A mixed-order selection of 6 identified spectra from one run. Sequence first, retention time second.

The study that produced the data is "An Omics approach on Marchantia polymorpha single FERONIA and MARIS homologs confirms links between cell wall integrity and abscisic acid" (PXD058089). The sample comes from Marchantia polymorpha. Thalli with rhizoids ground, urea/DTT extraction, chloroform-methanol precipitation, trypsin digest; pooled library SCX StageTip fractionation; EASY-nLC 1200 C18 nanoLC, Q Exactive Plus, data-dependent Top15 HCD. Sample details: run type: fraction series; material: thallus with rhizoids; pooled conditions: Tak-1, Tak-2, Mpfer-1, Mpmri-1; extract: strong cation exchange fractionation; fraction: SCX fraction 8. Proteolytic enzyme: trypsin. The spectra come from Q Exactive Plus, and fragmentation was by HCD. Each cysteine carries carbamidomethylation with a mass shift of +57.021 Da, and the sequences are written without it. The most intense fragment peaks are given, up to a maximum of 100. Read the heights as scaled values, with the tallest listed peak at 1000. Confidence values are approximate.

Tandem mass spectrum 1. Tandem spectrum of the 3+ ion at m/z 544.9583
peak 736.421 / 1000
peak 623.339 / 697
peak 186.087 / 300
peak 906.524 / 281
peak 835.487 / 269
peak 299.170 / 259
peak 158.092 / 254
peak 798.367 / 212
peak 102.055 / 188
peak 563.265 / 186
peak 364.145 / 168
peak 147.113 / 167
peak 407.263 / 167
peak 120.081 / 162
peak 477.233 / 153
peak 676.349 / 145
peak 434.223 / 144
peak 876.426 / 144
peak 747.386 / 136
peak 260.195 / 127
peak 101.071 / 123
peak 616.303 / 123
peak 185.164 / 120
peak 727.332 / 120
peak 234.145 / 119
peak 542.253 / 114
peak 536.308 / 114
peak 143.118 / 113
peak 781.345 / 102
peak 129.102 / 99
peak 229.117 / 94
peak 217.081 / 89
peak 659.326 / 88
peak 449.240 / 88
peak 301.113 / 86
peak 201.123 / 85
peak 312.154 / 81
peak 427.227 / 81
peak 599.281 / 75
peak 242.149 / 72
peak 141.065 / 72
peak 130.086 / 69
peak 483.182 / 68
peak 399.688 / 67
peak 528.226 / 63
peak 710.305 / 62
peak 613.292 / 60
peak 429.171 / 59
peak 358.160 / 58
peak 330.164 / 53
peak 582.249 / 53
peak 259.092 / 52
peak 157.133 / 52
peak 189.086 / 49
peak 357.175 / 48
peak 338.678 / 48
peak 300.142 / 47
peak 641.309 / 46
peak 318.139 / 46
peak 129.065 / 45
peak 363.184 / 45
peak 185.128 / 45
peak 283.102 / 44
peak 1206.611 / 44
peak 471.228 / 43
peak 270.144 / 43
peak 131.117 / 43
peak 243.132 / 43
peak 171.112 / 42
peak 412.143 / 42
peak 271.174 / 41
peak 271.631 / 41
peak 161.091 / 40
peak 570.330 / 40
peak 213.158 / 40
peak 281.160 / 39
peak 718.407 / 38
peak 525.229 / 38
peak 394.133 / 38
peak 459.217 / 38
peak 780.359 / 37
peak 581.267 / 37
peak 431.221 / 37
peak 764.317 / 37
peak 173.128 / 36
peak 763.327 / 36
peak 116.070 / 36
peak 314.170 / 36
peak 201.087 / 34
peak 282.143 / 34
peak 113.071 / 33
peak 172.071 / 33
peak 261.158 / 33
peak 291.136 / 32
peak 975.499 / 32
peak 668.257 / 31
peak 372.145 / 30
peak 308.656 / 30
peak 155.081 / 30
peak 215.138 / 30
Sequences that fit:
- NALQDGQAVISEFLK - 99%
Fragment annotation: {"Q immonium": 101.071, "E immonium": 102.055, "F immonium": 120.081, "y1-H2O": 129.102, "y1-NH3": 130.086, "int(AV-CO)": 143.118, "y1": 147.113, "int(AL-CO)": 157.133, "a2": 158.092, "int(AV)": 171.112, "int(IS-CO)": 173.128, "int(AL)": 185.128, "int(VI-CO)": 185.164, "b2": 186.087, "int(IS)": 201.123, "int(VI)": 213.158, "int(SE)": 217.081, "int(LQ)": 242.149, "y2": 260.195, "int(FL)": 261.158, "a3": 271.174, "b3-H2O": 281.160, "b3-NH3": 282.143, "b3": 299.170, "int(QDG)": 301.113, "int(ISE-H2O)": 312.154, "int(ISE)": 330.164, "int(LQD)": 357.175, "y3": 407.263, "b4": 427.227, "int(QDGQ)": 429.171, "int(ISEF)": 477.233, "b5-NH3": 525.229, "y4": 536.308, "b5": 542.253, "b6-H2O": 581.267, "b6-NH3": 582.249, "b6": 599.281, "y5": 623.339, "y12-NH3++": 659.326, "b7-NH3": 710.305, "y6-H2O": 718.407, "b7": 727.332, "y6": 736.421, "b8-H2O": 780.359, "b8-NH3": 781.345, "b8": 798.367, "y7": 835.487, "y8": 906.524}
Probably co-isolated: STVEEIVEALEAESK, 3+, precursor 545.28. Ions: b2 189.086, y2 234.145, y3 363.184, y4 434.223, y5 563.265, y6 676.349, y7 747.386, y8 876.426, y9 975.499
Recorded at 95.4 min

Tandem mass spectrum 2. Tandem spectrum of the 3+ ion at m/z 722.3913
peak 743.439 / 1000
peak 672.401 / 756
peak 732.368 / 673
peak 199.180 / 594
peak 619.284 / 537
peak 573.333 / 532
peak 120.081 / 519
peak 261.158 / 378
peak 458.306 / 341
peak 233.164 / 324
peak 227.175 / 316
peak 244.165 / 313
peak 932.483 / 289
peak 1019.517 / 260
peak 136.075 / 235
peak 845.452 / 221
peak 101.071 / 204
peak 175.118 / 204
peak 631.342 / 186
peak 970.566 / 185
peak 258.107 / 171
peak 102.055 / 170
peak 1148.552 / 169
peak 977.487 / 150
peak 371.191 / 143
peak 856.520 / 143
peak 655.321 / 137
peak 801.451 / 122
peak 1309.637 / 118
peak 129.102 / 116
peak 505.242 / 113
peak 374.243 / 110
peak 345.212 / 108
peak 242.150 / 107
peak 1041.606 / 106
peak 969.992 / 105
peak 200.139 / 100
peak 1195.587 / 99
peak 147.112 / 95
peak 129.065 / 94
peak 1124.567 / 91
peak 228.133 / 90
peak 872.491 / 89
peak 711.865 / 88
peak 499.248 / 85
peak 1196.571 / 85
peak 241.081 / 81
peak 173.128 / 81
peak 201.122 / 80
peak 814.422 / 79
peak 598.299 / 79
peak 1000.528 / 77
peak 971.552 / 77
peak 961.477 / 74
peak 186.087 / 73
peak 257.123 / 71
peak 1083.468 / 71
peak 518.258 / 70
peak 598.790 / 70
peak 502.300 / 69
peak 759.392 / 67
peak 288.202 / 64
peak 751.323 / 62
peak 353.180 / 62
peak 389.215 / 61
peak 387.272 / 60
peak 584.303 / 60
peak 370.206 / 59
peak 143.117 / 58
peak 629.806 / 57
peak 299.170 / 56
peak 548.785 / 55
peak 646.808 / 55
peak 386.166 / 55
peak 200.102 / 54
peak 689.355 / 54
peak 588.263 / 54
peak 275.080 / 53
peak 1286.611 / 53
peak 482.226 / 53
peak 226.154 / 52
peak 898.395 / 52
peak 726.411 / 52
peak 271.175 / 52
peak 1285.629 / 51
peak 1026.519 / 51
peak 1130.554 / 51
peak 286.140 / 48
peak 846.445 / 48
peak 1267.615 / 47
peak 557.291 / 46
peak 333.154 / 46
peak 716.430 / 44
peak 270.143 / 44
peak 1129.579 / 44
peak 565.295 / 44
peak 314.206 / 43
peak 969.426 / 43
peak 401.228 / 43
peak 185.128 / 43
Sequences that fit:
- ILSQDKEYFANLAVDAVLR - 99%
Fragment annotation: {"Q immonium": 101.071, "E immonium": 102.055, "F immonium": 120.081, "Y immonium": 136.075, "int(LS-CO)": 173.128, "y1": 175.118, "int(LA)": 185.128, "int(AN)": 186.087, "a2": 199.180, "int(NL-CO)": 200.139, "int(LS)": 201.122, "b2": 227.175, "int(NL)": 228.133, "y2-NH3": 271.175, "int(AVD)": 286.140, "y2": 288.202, "int(ANL)": 299.170, "b3": 314.206, "int(FAN)": 333.154, "int(ANLA)": 370.206, "y3": 387.272, "y4": 458.306, "b5": 557.291, "y5": 573.333, "b10++": 598.299, "b11-NH3++": 646.808, "b11++": 655.321, "y6": 672.401, "b12++": 711.865, "y7-NH3": 726.411, "y7": 743.439, "b7": 814.422, "y8": 856.520, "y17-NH3++": 961.477, "y17++": 969.992, "y9": 970.566, "b8": 977.487, "y10": 1041.606, "b9": 1124.567, "b10": 1195.587, "b11": 1309.637}
Recorded at 88.6 min

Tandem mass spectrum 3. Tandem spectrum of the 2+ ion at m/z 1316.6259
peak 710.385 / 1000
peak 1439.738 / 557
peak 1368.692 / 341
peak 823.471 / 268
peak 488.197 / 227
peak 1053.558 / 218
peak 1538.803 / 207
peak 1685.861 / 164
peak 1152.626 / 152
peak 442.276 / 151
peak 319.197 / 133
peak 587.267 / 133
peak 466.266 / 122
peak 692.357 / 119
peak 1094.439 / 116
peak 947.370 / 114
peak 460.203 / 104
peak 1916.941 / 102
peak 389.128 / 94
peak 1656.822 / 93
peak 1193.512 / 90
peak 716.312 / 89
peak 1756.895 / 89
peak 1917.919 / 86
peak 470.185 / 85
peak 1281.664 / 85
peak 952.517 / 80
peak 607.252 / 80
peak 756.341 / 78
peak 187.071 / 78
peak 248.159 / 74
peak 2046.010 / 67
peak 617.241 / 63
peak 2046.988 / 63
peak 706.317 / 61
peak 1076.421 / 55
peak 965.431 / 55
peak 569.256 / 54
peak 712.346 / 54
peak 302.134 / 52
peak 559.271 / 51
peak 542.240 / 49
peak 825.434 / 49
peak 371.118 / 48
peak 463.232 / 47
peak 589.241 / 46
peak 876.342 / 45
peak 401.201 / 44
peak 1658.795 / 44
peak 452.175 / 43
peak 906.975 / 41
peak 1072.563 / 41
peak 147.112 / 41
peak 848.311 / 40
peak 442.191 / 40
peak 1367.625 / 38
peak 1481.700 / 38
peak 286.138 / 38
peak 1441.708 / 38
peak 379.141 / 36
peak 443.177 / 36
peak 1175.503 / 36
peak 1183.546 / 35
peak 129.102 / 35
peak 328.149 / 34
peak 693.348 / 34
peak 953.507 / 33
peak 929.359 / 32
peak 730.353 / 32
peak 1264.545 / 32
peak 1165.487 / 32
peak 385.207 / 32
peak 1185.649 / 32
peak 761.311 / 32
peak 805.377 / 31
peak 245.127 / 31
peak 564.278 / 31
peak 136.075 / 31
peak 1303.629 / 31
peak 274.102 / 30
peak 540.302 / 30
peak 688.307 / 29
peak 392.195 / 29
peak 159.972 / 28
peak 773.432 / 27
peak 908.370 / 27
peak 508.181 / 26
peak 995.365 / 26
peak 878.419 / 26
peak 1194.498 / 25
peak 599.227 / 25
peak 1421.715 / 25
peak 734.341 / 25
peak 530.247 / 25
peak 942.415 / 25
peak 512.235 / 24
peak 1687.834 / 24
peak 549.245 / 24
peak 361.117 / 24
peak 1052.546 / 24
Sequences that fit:
- GESDVVECAFVASEVTELPFFATK - 99%
Fragment annotation: {"y1-H2O": 129.102, "y1": 147.112, "b2": 187.071, "int(PF)": 245.127, "y2": 248.159, "b3": 274.102, "int(SDV)": 302.134, "y3": 319.197, "int(ECA)": 361.117, "b4-H2O": 371.118, "int(CAF)": 379.141, "b4": 389.128, "int(PFF)": 392.195, "int(SDVV)": 401.201, "a5": 460.203, "int(PFFA)": 463.232, "y4": 466.266, "b5-H2O": 470.185, "b5": 488.197, "int(ECAF)": 508.181, "a6": 559.271, "int(PFFAT)": 564.278, "b6-H2O": 569.256, "b6": 587.267, "y6-NH3": 693.348, "y6": 710.385, "b7": 716.312, "y7": 823.471, "b8": 876.342, "b9-H2O": 929.359, "b9": 947.370, "y8": 952.517, "y9": 1053.558, "b10-H2O": 1076.421, "b10": 1094.439, "y10": 1152.626, "b11-H2O": 1175.503, "b11": 1193.512, "b12": 1264.545, "y11": 1281.664, "y12": 1368.692, "y13-H2O": 1421.715, "y13": 1439.738, "y14": 1538.803, "y15": 1685.861, "y16": 1756.895, "y17": 1916.941, "y18": 2046.010}
Recorded at 98.3 min

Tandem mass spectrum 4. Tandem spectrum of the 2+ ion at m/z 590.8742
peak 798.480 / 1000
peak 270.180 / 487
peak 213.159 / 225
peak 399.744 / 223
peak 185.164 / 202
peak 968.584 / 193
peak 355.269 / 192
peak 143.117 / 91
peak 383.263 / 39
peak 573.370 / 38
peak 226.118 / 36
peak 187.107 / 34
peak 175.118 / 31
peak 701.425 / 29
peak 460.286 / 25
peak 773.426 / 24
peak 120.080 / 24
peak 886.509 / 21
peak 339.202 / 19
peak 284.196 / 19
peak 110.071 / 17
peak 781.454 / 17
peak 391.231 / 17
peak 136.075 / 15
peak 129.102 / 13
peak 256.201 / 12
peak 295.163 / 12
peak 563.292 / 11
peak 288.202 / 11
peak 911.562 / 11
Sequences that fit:
- VLGIPQITALR - 99%
Fragment annotation: {"y1": 175.118, "a2": 185.164, "b2": 213.159, "int(PQ)": 226.118, "b3": 270.180, "int(LGI)": 284.196, "y2": 288.202, "int(IPQ)": 339.202, "a4": 355.269, "b4": 383.263, "y7-NH3++": 391.231, "y7++": 399.744, "y4": 460.286, "y5": 573.370, "y6": 701.425, "y7-NH3": 781.454, "y7": 798.480, "y8": 911.562, "y9": 968.584}
Recorded at 84.6 min

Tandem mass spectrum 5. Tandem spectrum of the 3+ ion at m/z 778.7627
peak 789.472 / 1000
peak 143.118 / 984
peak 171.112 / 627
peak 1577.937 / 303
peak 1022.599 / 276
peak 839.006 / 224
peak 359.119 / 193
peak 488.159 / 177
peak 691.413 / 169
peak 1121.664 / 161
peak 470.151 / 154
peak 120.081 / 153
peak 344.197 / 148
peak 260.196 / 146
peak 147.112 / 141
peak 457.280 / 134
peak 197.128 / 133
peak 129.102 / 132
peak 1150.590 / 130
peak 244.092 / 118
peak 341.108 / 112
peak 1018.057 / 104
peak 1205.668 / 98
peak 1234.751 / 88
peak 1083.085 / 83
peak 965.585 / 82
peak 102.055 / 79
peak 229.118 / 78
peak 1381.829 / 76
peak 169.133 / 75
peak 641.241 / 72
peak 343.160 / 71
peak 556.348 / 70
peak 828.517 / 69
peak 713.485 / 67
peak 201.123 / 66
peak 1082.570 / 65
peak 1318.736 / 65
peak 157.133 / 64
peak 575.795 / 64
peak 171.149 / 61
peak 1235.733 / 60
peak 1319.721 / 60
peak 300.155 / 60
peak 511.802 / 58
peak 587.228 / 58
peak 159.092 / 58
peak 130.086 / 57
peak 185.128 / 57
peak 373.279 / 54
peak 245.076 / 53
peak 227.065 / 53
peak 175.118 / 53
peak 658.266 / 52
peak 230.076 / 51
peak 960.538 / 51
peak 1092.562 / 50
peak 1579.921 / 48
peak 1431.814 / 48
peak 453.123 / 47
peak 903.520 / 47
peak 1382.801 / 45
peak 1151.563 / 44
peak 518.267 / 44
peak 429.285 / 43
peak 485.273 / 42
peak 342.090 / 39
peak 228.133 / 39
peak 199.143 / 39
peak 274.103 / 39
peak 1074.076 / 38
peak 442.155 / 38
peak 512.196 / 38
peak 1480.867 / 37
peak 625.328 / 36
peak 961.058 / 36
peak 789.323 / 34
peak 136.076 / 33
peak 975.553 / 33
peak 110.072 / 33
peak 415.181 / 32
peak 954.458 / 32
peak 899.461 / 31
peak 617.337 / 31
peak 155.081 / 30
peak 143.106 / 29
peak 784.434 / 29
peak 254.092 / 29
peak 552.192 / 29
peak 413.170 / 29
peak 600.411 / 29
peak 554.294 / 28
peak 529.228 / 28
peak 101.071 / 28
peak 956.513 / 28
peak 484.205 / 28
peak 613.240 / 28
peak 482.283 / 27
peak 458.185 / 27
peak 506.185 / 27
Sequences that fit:
- AVEDNEVPVFLVGHDLGGIIIK - 99%
Fragment annotation: {"E immonium": 102.055, "H immonium": 110.072, "F immonium": 120.081, "y1-H2O": 129.102, "y1-NH3": 130.086, "a2": 143.118, "y1": 147.112, "int(VP-CO)": 169.133, "b2": 171.112, "int(VP)": 197.128, "int(VE-CO)": 201.123, "int(ED-H2O)": 227.065, "int(LGG)": 228.133, "int(VE)": 229.118, "int(DN)": 230.076, "int(NE)": 244.092, "int(ED)": 245.076, "y2": 260.196, "b3": 300.155, "int(EDN-H2O)": 341.108, "int(NEV)": 343.160, "int(PVF)": 344.197, "int(EDN)": 359.119, "y3": 373.279, "b4": 415.181, "int(PVFL)": 457.280, "int(VEDN)": 458.185, "int(EDNE)": 488.159, "y10++": 511.802, "b5-NH3": 512.196, "b5": 529.228, "int(PVFLV)": 556.348, "y6": 600.411, "b6-NH3": 641.241, "b6": 658.266, "y13++": 691.413, "y7": 713.485, "y15++": 789.472, "y8": 828.517, "y16++": 839.006, "y17++": 903.520, "y18++": 960.538, "y9": 965.585, "y19++": 1018.057, "y10": 1022.599, "y20-NH3++": 1074.076, "y11": 1121.664, "y12": 1234.751, "y13": 1381.829, "y15": 1577.937}
Recorded at 93.6 min

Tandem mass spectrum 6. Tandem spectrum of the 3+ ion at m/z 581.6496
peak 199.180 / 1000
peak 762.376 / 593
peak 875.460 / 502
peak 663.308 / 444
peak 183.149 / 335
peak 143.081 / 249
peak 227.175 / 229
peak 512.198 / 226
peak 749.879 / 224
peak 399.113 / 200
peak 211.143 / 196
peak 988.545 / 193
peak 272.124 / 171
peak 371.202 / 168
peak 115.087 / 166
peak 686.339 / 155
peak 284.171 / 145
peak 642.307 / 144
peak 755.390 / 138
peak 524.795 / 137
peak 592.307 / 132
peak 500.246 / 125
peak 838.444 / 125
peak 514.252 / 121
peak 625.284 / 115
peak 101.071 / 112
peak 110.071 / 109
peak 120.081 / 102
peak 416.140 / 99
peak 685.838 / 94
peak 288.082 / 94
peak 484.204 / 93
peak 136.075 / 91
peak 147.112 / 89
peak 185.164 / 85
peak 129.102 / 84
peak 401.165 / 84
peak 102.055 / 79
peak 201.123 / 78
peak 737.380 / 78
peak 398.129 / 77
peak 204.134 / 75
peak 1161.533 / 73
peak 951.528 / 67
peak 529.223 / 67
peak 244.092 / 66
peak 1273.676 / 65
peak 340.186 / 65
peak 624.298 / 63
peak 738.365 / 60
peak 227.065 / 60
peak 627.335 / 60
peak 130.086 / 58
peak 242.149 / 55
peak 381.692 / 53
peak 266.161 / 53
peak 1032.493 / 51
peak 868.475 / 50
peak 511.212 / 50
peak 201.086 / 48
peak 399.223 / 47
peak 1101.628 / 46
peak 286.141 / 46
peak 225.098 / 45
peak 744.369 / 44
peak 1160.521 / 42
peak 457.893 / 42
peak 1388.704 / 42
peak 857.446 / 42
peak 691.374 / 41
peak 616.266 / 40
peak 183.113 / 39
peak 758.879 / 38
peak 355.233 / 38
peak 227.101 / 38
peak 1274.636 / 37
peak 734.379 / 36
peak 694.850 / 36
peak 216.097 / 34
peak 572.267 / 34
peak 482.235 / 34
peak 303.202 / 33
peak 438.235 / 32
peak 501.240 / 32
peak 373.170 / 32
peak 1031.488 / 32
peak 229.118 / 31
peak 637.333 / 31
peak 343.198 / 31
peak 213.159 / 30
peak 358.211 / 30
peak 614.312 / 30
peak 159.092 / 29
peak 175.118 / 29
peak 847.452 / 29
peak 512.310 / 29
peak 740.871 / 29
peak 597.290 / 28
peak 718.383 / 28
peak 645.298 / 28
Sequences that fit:
- LIQDGDLLIVYESHK - 99%
Fragment annotation: {"Q immonium": 101.071, "E immonium": 102.055, "H immonium": 110.071, "y1-H2O": 129.102, "y1-NH3": 130.086, "Y immonium": 136.075, "y1": 147.112, "int(IV-CO)": 185.164, "a2": 199.180, "int(DL-CO)": 201.123, "int(IV)": 213.159, "int(QD-CO)": 216.097, "int(SH)": 225.098, "b2": 227.175, "int(DL)": 229.118, "int(IQ)": 242.149, "int(QD)": 244.092, "y2-H2O": 266.161, "y2": 284.171, "int(GDL)": 286.141, "int(DGD)": 288.082, "b3": 355.233, "y3": 371.202, "y6++": 381.692, "int(GDLL)": 399.223, "int(DGDL)": 401.165, "int(QDGD)": 416.140, "y7++": 438.235, "y4-H2O": 482.235, "y4": 500.246, "a6": 614.312, "b6-H2O": 624.298, "b6-NH3": 625.284, "b6": 642.307, "y5-H2O": 645.298, "y5": 663.308, "y12-NH3++": 686.339, "y12++": 694.850, "b7-H2O": 737.380, "b7-NH3": 738.365, "y6-H2O": 744.369, "y13-H2O++": 749.879, "b7": 755.390, "y13++": 758.879, "y6": 762.376, "y7-H2O": 857.446, "b8": 868.475, "y7": 875.460, "y8": 988.545, "y9": 1101.628, "y11": 1273.676, "y12": 1388.704}
Probably co-isolated: LPLFVPNYAK, 2+, precursor 581.34. Ions: b2 211.143, y5 592.307, y6 691.374, y7 838.444, y8 951.528
Recorded at 80.4 min